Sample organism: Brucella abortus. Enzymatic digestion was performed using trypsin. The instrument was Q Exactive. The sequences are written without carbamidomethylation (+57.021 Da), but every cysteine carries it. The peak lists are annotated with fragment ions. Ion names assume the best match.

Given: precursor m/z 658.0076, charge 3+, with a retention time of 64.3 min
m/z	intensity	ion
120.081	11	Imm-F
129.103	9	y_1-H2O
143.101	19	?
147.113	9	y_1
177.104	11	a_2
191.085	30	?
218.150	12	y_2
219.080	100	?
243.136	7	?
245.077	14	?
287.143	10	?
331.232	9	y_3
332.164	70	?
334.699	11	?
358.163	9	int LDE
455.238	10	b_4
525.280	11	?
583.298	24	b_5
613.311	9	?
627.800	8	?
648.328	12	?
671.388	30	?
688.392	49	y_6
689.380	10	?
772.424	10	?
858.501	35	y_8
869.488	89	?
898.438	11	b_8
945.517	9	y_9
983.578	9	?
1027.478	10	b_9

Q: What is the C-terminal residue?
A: Lysine, symbol K.

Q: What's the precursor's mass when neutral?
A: Neutral mass: 1971.001 Da; formula: (m/z − 1.00728) × 3.

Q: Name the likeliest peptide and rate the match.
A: GFIHQISDESGLDELLAK [99%]

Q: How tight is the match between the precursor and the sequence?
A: Computed m/z 658.0056, giving +3.1 ppm error.